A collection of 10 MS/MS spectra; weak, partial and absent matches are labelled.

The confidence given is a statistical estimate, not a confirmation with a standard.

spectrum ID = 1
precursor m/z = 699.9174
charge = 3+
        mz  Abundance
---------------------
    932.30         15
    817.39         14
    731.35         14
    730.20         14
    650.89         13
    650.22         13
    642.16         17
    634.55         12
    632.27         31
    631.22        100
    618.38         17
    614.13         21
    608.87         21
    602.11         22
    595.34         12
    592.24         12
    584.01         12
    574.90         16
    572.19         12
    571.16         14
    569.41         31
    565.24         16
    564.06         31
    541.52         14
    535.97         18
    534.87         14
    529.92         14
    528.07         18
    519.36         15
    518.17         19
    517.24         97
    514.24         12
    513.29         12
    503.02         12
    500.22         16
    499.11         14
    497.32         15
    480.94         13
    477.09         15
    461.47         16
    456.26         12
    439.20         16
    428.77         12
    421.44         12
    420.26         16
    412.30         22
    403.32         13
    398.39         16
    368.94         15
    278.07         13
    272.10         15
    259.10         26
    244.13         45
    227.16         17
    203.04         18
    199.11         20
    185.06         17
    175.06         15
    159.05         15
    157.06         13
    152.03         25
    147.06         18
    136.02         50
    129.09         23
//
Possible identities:
  DRDSDS[Phospho]NS[Phospho]EDSVNPSSAR (about even, 45%)
  DRDS[Phospho]DS[Phospho]NSEDSVNPSSAR (less likely, 30%)
  DRDS[Phospho]DSNS[Phospho]EDSVNPSSAR (less likely, 20%)
Taxon: Mus musculus
Matched peaks (top candidate): {"y1-H2O": 157.06, "y1": 175.06, "a2": 244.13, "b2": 272.10, "y4": 420.26, "b4-H2O": 456.26, "y5-NH3": 500.22, "y5": 517.24, "y5+i": 518.17, "b9-H3PO4²⁺": 534.87, "b5-H2O": 571.16, "b10-H3PO4²⁺": 592.24, "y6": 631.22, "y6+i": 632.27, "y7": 730.20, "y8": 817.39, "y9": 932.30}

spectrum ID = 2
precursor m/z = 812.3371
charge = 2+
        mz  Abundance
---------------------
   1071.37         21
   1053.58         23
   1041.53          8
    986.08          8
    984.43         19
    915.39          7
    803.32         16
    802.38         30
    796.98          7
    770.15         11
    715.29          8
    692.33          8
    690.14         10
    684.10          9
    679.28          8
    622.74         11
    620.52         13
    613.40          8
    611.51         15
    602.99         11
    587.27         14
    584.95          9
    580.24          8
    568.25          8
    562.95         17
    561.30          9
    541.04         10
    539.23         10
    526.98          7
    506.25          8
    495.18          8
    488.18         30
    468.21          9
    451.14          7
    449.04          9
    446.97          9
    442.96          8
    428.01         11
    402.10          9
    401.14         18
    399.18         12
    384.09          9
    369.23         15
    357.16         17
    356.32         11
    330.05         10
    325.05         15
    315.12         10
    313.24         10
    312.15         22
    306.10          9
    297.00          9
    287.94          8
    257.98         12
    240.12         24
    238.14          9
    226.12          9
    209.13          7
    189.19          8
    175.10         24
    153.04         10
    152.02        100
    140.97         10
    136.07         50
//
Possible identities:
  TSS[Phospho]VSS[Phospho]ISQVSPER (about even, 60%)
  TSS[Phospho]VS[Phospho]SISQVSPER (less likely, 15%)
  TS[Phospho]SVSS[Phospho]ISQVSPER (less likely, 10%)
  T[Phospho]SSVSS[Phospho]ISQVSPER (less likely, 5%)
Taxon: Mus musculus
Matched peaks (top candidate): {"y1": 175.10, "b2": 189.19, "b3-H3PO4": 257.98, "b4-H3PO4": 357.16, "y3": 401.14, "y4": 488.18, "y5": 587.27, "y6": 715.29, "y7": 802.38, "y8": 915.39, "y9-H3PO4": 984.43}

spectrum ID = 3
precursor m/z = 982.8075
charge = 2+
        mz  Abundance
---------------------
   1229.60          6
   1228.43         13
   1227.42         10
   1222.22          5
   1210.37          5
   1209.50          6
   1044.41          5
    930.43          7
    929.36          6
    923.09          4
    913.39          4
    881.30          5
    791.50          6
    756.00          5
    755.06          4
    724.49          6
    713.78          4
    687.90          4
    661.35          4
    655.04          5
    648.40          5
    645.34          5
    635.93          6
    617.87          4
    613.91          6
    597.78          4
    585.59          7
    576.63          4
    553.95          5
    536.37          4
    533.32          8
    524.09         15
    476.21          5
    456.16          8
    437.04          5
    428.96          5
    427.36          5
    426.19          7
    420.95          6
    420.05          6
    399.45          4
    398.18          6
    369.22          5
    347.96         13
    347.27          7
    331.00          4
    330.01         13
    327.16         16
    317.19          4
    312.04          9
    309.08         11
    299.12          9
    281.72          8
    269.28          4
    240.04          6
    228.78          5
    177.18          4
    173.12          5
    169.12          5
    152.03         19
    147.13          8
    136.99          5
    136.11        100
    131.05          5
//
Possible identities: unknown

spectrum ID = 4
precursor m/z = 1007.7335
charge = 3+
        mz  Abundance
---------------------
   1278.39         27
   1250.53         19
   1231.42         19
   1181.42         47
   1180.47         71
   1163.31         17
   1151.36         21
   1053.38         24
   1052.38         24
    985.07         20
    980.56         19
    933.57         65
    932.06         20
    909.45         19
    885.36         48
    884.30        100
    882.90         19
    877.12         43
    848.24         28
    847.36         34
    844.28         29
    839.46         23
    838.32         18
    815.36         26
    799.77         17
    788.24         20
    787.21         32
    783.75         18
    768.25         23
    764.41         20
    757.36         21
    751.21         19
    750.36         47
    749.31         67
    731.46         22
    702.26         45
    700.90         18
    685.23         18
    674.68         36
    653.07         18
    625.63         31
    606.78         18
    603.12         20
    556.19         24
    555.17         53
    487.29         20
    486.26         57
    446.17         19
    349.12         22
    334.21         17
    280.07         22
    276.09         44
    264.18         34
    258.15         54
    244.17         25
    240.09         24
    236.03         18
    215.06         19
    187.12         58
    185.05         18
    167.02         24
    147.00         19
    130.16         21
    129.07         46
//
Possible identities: unassigned

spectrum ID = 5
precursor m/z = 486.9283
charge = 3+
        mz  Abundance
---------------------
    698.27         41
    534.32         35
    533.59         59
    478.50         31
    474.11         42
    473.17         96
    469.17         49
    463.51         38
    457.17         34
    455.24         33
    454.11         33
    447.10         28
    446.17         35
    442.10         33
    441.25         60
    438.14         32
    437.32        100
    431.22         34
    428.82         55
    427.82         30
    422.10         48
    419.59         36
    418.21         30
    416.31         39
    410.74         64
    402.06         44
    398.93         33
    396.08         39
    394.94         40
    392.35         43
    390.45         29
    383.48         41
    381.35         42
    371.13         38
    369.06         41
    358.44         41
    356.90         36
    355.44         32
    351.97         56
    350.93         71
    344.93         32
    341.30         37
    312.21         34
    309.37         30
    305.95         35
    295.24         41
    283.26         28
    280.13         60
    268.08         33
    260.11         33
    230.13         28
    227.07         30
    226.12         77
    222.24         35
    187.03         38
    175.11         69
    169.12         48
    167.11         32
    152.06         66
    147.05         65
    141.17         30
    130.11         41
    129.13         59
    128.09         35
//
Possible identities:
  S[Phospho]PKPAVTPKPSAAK (highly likely, 95%)
Monoisotopic mass: 1457.7643 Da
Taxon: Mus musculus
Matched peaks: {"y1": 147.05, "b7²⁺": 381.35, "y5": 473.17, "y5+i": 474.11}

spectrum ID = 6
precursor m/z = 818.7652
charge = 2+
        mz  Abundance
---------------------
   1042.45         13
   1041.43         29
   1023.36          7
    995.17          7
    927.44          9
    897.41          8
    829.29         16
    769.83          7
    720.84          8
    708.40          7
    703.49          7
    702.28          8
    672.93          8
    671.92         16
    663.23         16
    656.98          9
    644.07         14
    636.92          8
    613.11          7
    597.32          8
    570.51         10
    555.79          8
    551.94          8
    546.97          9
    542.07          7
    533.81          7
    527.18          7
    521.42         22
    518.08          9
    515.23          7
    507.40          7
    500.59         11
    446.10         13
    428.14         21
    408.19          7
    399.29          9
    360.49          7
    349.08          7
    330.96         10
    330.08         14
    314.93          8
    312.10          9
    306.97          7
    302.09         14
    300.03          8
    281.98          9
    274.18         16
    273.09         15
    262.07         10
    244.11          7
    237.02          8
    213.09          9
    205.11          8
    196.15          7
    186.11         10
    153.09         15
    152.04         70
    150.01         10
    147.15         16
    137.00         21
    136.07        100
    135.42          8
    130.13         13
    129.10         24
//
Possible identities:
  S[Phospho]YS[Phospho]PDGKES[Phospho]PSDK (more likely than not, 75%)
  SY[Phospho]S[Phospho]PDGKES[Phospho]PSDK (less likely, 15%)
  S[Phospho]Y[Phospho]SPDGKES[Phospho]PSDK (less likely, 5%)
Taxon: Mus musculus
Matched peaks (top candidate): {"y1-H2O": 129.10, "Y immonium": 136.07, "y1": 147.15, "y2-H2O": 244.11, "y2": 262.07, "y3": 349.08, "b7-H3PO4²⁺": 399.29, "y4-H2O": 428.14, "y4": 446.10, "y5-H3PO4": 515.23, "y10-H3PO4²⁺ or y9²⁺": 521.42, "y10²⁺": 570.51, "y5": 613.11, "y8-H3PO4": 829.29, "y8": 927.44, "y10-H3PO4": 1041.43}

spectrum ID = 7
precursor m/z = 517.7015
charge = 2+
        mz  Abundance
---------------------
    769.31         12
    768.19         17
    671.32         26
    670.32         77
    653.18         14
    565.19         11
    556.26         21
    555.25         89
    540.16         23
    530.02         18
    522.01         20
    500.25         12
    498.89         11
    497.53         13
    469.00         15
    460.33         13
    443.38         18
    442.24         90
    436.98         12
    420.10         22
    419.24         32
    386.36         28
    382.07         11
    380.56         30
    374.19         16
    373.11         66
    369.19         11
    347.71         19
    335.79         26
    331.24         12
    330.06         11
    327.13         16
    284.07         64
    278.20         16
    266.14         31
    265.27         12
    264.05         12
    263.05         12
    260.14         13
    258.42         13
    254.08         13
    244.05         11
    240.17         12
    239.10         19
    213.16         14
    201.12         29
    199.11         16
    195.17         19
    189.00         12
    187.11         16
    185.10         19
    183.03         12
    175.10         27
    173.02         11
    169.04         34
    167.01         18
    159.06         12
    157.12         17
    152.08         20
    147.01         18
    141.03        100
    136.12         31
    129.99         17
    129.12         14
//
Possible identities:
  S[Phospho]VDIS[Phospho]PTR (almost certain, 99%)
Monoisotopic mass: 1033.3883 Da
Taxon: Mus musculus
Matched peaks: {"y1-H2O": 157.12, "b2-H3PO4": 169.04, "y1": 175.10, "a2": 239.10, "b3-H3PO4": 284.07, "y3": 373.11, "y3+i": 374.19, "b3": 382.07, "y4-H3PO4": 442.24, "y4-H3PO4+i": 443.38, "y4": 540.16, "y5-H3PO4": 555.25, "y5-H3PO4+i": 556.26, "y5": 653.18, "y6-H3PO4": 670.32, "y6-H3PO4+i": 671.32, "y6": 768.19}

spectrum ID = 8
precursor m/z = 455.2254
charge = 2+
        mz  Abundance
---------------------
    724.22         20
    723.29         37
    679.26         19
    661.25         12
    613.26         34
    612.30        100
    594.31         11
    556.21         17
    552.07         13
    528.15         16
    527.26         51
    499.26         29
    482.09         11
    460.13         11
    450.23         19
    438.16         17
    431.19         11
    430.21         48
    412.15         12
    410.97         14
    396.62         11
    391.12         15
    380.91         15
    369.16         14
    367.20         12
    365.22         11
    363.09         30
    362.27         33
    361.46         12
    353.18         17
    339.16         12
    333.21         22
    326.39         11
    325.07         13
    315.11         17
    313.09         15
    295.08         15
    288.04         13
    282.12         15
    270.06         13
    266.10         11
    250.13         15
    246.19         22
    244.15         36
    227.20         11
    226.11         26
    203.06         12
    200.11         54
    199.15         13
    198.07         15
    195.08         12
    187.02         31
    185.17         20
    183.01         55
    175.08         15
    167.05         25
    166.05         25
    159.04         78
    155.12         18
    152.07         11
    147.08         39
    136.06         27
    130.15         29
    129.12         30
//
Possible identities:
  AQLS[Phospho]PSVK (almost certain, 99%)
Monoisotopic mass: 908.4368 Da
Taxon: Mus musculus
Matched peaks: {"y1-H2O": 129.12, "y1": 147.08, "b2-NH3": 183.01, "b2": 200.11, "y2": 246.19, "b3-H2O": 295.08, "b3": 313.09, "y3": 333.21, "y4": 430.21, "y4+i": 431.19, "y5-H3PO4": 499.26, "y6-H3PO4": 612.30, "y6-H3PO4+i": 613.26}

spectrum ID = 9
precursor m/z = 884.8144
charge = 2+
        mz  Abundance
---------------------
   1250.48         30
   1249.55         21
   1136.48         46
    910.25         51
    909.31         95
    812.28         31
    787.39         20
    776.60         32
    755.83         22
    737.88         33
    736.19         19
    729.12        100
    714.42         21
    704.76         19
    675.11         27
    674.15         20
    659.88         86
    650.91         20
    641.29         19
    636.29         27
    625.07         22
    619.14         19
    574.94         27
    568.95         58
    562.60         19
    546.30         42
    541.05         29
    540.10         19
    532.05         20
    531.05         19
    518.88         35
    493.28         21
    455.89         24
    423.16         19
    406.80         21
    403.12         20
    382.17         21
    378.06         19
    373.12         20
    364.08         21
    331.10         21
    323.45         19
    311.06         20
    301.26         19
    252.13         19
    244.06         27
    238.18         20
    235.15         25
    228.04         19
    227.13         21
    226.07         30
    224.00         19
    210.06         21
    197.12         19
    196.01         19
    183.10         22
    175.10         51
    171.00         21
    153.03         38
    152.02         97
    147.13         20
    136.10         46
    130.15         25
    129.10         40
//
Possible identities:
  S[Phospho]SS[Phospho]LGST[Phospho]PHEELER (less likely, 30%)
  S[Phospho]S[Phospho]SLGST[Phospho]PHEELER (less likely, 20%)
  SS[Phospho]S[Phospho]LGST[Phospho]PHEELER (less likely, 15%)
  S[Phospho]SS[Phospho]LGS[Phospho]TPHEELER (less likely, 10%)
Matched peaks (top candidate): {"y1": 175.10, "y4": 546.30, "y10-H3PO4²⁺": 568.95, "y11²⁺": 674.15, "y5": 675.11, "y6": 812.28, "y7": 909.31, "y7+i": 910.25, "y10-H3PO4": 1136.48, "y11-H3PO4": 1249.55}

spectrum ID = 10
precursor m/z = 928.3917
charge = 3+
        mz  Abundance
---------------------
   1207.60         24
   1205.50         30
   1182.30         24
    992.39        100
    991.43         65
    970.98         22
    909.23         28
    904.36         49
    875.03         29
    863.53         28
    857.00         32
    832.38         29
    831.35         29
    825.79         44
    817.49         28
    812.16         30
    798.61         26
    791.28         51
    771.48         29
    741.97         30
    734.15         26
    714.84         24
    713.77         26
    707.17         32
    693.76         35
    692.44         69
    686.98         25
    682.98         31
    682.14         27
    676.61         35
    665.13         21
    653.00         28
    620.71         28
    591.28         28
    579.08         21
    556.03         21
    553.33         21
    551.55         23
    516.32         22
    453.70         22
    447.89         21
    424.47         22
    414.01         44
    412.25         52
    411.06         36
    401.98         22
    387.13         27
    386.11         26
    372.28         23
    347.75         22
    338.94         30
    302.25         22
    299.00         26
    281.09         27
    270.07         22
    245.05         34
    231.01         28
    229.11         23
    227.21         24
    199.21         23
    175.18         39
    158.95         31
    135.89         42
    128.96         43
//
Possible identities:
  DNS[Phospho]IS[Phospho]PESDVDTASTISLVTGETER (highly likely, 90%)
Monoisotopic mass: 2782.1471 Da
Taxon: Mus musculus
Matched peaks: {"y1": 175.18, "b3-H3PO4": 299.00, "y3-H2O": 387.13, "b5-H3PO4": 579.08, "y5": 591.28, "y13²⁺": 682.14, "y7": 791.28, "y8": 904.36, "y9": 991.43, "y11": 1205.50}

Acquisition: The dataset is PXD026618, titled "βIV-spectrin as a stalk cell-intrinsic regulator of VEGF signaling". The sample is from Mus musculus. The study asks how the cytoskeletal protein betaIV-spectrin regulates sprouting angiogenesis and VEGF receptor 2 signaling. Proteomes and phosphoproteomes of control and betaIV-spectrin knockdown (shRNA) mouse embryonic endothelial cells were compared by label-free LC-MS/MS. The experiment used Orbitrap Fusion Lumos as its mass spectrometer. Expect fragment mass errors of up to 0.5 m/z.